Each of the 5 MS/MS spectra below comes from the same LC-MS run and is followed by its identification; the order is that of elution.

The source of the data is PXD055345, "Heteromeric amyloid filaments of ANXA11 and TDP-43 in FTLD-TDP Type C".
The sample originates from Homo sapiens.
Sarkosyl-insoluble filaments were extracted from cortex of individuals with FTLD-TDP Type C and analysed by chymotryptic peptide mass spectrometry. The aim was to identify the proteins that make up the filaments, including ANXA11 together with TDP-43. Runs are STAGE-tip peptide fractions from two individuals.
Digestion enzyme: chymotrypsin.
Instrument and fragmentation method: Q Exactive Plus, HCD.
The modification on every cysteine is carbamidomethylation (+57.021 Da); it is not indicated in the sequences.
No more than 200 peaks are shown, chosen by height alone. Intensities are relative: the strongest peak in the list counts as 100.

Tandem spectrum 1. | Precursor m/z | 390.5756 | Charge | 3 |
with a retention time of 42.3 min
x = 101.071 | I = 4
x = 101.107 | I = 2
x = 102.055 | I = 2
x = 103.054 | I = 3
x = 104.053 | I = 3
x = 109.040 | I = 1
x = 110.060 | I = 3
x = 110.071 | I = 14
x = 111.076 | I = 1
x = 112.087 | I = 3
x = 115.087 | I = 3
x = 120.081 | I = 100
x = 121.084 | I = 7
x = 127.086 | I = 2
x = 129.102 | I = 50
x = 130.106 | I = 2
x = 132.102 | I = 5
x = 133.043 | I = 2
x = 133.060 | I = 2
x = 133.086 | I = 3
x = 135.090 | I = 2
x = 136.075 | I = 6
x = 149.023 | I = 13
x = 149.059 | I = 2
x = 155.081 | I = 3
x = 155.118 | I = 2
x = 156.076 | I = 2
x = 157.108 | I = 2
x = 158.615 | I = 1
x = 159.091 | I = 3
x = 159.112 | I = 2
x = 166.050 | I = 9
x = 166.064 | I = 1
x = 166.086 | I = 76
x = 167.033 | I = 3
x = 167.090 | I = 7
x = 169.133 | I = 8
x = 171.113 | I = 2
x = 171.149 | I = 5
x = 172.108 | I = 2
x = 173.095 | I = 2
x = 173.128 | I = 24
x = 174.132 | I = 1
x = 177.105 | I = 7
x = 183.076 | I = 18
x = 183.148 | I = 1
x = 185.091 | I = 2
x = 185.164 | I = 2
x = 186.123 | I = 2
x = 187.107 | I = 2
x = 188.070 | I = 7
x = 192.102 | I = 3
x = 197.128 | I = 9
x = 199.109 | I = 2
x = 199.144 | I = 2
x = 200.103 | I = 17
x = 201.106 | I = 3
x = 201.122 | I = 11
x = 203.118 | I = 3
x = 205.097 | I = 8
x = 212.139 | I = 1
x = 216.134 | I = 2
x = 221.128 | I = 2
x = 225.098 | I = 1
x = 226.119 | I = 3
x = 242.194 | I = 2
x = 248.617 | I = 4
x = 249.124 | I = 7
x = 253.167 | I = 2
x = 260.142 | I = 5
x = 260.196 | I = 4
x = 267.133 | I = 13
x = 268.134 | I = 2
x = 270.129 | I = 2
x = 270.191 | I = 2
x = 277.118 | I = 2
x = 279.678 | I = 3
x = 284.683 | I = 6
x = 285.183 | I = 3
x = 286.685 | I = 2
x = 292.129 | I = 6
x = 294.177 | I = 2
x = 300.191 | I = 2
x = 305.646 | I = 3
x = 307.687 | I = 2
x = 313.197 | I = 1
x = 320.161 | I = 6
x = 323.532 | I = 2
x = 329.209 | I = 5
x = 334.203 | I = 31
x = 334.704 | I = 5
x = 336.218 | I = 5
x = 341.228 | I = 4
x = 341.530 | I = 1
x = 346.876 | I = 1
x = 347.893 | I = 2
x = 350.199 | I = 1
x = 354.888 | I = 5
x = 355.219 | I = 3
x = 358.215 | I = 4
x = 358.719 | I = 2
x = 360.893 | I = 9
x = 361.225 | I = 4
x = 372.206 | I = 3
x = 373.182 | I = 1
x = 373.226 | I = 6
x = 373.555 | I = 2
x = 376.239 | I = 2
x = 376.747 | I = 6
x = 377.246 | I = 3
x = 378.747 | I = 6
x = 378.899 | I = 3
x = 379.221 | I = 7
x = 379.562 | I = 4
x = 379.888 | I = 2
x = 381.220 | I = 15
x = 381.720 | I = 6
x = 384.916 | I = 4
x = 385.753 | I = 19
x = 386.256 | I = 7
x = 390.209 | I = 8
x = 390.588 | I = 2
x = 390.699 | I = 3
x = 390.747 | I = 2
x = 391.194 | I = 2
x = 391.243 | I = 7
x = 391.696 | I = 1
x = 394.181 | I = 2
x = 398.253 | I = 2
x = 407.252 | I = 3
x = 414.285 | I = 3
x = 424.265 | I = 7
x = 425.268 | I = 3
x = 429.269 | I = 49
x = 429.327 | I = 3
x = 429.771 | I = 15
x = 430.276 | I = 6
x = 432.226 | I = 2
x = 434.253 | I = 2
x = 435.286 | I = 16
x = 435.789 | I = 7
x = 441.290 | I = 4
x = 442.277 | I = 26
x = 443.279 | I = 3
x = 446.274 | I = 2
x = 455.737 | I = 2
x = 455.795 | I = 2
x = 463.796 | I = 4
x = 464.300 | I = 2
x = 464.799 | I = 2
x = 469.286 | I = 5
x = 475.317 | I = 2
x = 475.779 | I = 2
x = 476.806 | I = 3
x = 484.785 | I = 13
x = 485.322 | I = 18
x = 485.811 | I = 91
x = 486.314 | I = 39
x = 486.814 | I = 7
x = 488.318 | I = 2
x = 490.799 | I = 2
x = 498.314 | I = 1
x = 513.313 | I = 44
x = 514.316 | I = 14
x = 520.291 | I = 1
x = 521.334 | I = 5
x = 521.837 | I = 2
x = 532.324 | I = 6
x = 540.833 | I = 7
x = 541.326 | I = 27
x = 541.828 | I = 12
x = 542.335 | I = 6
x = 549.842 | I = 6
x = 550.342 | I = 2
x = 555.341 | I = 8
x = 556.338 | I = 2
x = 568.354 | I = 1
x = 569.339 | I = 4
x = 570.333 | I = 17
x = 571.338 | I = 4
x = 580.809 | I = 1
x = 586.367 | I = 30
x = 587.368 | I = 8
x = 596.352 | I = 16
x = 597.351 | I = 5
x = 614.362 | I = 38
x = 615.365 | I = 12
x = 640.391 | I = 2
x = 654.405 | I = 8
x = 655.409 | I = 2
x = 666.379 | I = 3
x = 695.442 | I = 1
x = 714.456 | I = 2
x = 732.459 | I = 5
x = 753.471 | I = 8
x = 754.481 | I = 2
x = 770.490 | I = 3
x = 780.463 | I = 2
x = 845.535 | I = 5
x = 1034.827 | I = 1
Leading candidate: AQTVVVGRARL 99%
Mass error: +0.8 ppm
Protein: Acetyl-CoA carboxylase 1 (ACACA, Q13085)
Identified fragments:
mz,ion
101.071,Imm-Q
112.087,Imm-R-NH3
132.102,y1
172.108,a2
183.076,b2-NH3
200.103,b2
201.106,b2 M+1
270.191,y2-H2O
286.685,y5 2+
300.191,int(TVV)
313.197,int(VGR)
336.218,y6 2+
341.228,y3-H2O
385.753,y7 2+
386.256,y7 2+ M+1
435.286,y8 2+
435.789,y8 2+ M+1
476.806,y9-H2O 2+
485.811,y9 2+
486.314,y9 2+ M+1
486.814,y9 2+ M+2
498.314,y4-NH3
540.833,y10-H2O 2+
541.326,y10-NH3 2+
541.828,y10-NH3 2+ M+1
542.335,y10-NH3 2+ M+2
549.842,y10 2+
550.342,y10 2+ M+1
555.341,y5-NH3
654.405,y6-NH3
655.409,y6-NH3 M+1
753.471,y7-NH3
754.481,y7-NH3 M+1

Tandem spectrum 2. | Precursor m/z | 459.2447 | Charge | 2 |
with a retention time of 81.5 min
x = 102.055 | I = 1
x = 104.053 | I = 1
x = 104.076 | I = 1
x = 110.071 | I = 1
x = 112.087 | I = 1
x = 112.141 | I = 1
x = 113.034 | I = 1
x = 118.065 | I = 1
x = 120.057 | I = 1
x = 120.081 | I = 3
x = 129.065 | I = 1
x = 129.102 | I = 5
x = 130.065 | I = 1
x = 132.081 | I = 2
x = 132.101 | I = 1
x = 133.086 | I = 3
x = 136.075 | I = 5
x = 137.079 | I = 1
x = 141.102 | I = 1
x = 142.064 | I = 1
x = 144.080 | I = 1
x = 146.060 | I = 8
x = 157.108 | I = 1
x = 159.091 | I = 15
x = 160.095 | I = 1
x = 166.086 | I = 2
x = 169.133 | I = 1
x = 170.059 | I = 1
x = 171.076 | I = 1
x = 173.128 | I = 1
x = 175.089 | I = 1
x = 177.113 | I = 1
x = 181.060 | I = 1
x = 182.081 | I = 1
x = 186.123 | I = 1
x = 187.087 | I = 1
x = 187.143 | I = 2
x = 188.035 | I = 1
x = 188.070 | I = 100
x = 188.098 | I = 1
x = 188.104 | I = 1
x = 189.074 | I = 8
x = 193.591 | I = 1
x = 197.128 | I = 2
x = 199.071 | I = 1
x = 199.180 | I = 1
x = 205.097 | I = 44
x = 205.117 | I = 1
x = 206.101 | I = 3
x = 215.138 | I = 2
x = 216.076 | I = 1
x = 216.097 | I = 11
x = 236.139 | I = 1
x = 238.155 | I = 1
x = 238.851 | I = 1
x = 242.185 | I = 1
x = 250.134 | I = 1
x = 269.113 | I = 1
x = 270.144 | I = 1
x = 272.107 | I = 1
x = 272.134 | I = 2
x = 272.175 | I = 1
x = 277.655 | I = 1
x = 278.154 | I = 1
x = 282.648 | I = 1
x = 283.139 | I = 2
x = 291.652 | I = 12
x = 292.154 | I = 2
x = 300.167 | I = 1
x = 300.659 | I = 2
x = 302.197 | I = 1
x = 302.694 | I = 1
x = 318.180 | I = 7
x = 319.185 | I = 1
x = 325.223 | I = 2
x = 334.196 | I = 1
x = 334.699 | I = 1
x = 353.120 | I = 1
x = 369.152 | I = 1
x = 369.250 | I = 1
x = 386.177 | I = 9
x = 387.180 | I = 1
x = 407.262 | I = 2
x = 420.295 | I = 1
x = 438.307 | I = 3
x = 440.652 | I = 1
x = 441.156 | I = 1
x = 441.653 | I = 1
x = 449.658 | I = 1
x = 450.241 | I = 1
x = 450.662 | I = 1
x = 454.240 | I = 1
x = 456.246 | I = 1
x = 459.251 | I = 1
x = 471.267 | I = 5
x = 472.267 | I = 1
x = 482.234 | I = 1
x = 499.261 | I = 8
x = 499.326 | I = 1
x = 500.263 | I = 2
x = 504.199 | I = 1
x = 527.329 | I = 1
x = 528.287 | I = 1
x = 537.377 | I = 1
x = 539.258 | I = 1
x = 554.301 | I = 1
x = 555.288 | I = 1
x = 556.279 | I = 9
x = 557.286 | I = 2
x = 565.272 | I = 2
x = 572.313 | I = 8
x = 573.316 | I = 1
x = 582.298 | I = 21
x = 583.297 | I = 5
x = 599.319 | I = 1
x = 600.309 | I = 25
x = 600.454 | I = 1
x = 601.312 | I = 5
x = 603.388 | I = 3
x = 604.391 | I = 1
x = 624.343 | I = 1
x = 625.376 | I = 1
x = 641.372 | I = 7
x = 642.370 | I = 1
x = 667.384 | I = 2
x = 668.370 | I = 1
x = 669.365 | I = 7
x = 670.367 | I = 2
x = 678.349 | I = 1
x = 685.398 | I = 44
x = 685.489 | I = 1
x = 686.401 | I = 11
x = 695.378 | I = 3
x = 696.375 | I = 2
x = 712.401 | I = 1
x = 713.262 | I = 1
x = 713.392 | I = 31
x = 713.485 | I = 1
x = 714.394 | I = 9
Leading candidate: RDNLTLW 90%
Mass error: -2.0 ppm
Identified fragments:
mz,ion
112.087,Imm-R-NH3
159.091,Imm-W
160.095,Imm-W M+1
187.087,y1-H2O
187.143,int(LT-CO)
197.128,int(LT-H2O)
205.097,y1
206.101,y1 M+1
215.138,int(LT)
250.134,b4 2+
272.134,b2
291.652,b5-H2O 2+
292.154,b5-H2O 2+ M+1
300.167,y2-H2O
300.659,b5 2+
318.180,y2
319.185,y2 M+1
369.152,b3-NH3
386.177,b3
387.180,b3 M+1
450.241,p-H2O 2+
471.267,a4
472.267,a4 M+1
482.234,b4-NH3
499.261,b4
500.263,b4 M+1
572.313,a5
573.316,a5 M+1
582.298,b5-H2O
583.297,b5-H2O M+1
600.309,b5
601.312,b5 M+1
685.398,a6
686.401,a6 M+1
695.378,b6-H2O
696.375,b6-H2O M+1
713.392,b6
714.394,b6 M+1

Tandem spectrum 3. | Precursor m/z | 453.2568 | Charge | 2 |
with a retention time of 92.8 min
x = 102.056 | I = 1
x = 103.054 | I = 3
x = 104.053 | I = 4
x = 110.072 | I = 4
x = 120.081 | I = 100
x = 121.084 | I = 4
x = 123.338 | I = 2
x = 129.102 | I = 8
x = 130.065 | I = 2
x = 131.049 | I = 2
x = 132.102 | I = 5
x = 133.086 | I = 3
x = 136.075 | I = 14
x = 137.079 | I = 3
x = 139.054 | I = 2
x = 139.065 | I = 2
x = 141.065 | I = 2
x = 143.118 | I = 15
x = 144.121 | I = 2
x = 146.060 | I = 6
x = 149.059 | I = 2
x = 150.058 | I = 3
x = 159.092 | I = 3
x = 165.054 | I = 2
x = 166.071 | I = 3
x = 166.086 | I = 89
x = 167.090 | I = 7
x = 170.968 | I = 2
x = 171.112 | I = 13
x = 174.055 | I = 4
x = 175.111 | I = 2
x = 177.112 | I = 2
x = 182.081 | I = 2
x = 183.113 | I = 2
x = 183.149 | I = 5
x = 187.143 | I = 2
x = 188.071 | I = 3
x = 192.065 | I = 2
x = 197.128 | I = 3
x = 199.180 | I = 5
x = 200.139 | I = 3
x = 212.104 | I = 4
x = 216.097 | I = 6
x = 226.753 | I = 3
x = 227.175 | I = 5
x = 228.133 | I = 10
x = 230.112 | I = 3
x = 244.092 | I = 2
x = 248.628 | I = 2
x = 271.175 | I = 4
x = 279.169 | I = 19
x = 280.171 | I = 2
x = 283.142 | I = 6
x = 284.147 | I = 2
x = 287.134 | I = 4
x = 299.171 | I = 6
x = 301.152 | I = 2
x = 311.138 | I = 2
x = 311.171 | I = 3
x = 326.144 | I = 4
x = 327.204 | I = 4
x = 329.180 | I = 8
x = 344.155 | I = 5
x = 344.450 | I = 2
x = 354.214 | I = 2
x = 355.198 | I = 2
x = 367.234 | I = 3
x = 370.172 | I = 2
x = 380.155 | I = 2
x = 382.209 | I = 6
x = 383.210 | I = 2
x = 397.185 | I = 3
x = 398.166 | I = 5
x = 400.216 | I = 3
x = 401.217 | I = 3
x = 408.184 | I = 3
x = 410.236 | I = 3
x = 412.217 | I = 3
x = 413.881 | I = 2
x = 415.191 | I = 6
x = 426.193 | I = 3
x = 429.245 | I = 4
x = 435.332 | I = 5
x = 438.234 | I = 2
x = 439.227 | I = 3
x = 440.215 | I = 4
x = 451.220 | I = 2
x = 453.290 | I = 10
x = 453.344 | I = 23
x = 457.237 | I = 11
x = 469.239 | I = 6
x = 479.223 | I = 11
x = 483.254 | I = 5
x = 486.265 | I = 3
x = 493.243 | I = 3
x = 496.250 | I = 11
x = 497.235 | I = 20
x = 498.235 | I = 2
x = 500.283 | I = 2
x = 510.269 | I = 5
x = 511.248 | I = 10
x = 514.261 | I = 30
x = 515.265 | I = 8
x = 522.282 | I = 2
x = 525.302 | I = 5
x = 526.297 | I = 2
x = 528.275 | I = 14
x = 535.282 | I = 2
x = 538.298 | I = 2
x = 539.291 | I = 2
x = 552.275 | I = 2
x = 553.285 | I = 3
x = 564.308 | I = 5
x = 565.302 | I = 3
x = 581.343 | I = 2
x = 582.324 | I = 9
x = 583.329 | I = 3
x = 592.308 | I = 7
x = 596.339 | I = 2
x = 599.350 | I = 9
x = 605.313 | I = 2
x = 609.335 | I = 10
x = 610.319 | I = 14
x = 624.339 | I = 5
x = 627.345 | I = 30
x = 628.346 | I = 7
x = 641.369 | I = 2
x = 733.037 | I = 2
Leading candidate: VAGATNILF 98%
Mass error: -3.1 ppm
Protein: Late secretory pathway protein AVL9 homolog (AVL9, Q8NBF6)
Identified fragments:
mz,ion
120.081,Imm-F
121.084,Imm-F M+1
143.118,a2
144.121,a2 M+1
166.086,y1
167.090,y1 M+1
171.112,b2
199.180,int(IL-CO)
200.139,a3
212.104,int(GAT-H2O)
216.097,int(TN)
227.175,int(IL)
228.133,b3
230.112,int(GAT)
271.175,a4
279.169,y2
280.171,y2 M+1
287.134,int(ATN)
299.171,b4
301.152,int(AGAT)
311.171,int(TNI-H2O)
329.180,int(TNI)
344.155,int(GATN)
382.209,b5-H2O
383.210,b5-H2O M+1
400.216,b5
486.265,a6
496.250,b6-H2O
497.235,b6-NH3
498.235,b6-NH3 M+1
514.261,b6
515.265,b6 M+1
599.350,a7
609.335,b7-H2O
610.319,b7-NH3
627.345,b7
628.346,b7 M+1

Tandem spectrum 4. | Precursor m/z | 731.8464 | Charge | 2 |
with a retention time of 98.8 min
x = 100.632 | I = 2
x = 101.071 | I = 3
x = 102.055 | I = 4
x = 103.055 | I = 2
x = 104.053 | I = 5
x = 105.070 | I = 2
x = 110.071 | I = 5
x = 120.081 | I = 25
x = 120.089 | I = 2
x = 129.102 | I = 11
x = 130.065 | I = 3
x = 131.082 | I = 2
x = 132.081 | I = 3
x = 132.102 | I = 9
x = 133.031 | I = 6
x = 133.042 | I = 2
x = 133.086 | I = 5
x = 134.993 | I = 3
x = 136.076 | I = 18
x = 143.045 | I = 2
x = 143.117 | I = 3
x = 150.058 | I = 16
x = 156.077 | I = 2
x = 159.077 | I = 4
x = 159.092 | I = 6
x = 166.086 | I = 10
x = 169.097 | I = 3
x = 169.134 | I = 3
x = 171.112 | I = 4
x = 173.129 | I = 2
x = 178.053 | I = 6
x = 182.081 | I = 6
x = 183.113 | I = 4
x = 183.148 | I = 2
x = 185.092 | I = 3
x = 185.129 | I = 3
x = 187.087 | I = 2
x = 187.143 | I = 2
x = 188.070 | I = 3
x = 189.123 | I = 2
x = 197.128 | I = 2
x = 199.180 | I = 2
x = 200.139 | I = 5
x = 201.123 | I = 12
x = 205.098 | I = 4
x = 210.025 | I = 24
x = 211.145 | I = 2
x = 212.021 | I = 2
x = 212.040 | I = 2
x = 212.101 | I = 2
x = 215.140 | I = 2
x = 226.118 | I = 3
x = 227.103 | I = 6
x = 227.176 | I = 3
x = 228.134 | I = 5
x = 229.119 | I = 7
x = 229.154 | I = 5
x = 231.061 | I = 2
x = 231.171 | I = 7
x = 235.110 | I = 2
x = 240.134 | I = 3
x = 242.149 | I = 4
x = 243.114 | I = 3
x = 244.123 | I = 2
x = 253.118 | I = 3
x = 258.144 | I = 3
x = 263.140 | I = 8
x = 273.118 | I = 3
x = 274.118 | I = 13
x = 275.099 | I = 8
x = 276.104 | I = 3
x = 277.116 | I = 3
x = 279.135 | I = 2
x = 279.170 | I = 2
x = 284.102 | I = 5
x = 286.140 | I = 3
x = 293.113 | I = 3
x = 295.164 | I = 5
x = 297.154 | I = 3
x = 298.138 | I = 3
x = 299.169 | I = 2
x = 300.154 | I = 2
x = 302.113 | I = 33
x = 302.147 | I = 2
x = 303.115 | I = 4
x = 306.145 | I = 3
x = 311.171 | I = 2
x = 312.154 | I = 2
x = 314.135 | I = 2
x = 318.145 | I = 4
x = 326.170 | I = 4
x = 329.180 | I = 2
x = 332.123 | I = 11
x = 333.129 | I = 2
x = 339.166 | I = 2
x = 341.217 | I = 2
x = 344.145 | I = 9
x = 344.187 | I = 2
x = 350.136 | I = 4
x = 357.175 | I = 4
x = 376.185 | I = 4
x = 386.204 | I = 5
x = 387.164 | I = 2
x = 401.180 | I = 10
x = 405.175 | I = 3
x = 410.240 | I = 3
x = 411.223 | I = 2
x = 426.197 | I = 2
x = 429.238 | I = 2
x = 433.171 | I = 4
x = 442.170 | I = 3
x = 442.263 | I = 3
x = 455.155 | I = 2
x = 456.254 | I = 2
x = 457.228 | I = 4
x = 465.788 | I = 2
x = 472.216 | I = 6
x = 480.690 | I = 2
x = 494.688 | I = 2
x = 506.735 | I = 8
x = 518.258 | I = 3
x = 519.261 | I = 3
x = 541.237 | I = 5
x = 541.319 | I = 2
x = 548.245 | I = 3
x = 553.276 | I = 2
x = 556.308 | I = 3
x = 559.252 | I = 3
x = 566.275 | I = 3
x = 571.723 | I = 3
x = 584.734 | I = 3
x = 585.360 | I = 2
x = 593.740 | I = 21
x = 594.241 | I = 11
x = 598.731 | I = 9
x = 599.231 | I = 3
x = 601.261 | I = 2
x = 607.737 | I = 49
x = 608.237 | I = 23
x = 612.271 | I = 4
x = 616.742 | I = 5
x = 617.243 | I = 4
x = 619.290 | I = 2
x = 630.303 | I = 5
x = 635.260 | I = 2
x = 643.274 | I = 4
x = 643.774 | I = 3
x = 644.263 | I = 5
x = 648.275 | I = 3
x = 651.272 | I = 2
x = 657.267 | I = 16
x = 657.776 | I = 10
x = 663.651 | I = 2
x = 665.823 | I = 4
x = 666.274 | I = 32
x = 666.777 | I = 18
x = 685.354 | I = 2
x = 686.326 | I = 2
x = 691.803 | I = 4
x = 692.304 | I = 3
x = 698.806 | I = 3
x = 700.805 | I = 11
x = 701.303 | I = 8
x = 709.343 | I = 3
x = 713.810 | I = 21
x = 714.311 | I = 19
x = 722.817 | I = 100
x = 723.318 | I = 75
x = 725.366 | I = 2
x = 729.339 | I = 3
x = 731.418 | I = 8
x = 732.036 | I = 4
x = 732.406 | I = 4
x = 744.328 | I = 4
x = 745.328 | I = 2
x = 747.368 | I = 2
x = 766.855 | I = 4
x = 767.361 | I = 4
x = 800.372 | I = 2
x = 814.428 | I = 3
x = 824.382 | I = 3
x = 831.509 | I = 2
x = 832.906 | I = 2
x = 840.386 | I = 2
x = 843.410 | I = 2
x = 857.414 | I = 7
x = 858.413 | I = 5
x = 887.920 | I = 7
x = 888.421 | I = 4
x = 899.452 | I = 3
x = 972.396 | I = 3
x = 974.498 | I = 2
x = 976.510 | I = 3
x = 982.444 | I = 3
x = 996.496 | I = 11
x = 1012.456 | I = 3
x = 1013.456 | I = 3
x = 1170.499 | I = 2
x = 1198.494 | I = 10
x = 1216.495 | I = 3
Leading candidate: DWVASANLLDDIM 99%
Mass error: -1.9 ppm
Protein: Apical junction component 1 homolog (AJM1, C9J069)
Identified fragments:
mz,ion
104.053,Imm-M
150.058,y1
159.092,Imm-W
263.140,y2
274.118,a2
284.102,b2-H2O
302.113,b2
303.115,b2 M+1
401.180,b3
472.216,b4
541.237,b5-H2O
559.252,b5
612.271,b6-H2O
744.328,b7
745.328,b7 M+1
840.386,b8-NH3
857.414,b8
858.413,b8 M+1

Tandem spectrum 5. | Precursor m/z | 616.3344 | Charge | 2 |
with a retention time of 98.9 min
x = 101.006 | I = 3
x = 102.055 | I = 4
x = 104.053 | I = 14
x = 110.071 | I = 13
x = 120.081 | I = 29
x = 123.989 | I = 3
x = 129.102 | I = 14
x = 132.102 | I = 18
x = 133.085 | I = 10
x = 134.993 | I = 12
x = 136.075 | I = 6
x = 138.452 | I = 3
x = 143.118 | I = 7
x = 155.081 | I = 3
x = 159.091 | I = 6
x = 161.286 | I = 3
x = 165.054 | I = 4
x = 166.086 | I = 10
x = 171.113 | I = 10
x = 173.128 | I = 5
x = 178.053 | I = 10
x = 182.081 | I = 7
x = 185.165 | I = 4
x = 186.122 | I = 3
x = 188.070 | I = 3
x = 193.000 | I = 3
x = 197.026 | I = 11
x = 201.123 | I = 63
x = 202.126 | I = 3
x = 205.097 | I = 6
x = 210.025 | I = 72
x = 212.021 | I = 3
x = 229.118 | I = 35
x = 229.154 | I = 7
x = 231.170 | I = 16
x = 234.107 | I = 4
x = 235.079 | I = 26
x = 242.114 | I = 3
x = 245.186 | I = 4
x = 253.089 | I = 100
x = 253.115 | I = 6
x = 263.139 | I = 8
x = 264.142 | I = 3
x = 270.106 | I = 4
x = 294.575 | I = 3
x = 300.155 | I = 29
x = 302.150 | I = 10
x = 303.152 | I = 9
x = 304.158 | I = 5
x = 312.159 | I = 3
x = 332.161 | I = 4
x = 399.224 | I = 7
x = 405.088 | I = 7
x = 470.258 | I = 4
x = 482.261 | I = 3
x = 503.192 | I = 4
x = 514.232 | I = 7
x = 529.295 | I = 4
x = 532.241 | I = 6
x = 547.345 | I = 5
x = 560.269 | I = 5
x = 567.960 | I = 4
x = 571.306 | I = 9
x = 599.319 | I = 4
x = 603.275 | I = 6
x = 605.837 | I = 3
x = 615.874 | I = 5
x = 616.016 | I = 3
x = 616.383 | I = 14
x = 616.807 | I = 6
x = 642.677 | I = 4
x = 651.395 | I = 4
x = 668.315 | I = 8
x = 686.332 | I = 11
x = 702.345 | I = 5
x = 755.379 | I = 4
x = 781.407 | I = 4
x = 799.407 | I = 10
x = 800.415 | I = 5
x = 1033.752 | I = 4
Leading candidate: DIAVASEIMAVL 99%
Mass error: +1.0 ppm
Protein: Monofunctional C1-tetrahydrofolate synthase, mitochondrial (MTHFD1L, Q6UB35)
Identified fragments:
mz,ion
102.055,Imm-E
104.053,Imm-M
132.102,y1
201.123,a2
202.126,a2 M+1
229.118,b2
231.170,y2
300.155,b3
399.224,b4
470.258,b5
668.315,b7-H2O
686.332,b7
781.407,b8-H2O
799.407,b8
800.415,b8 M+1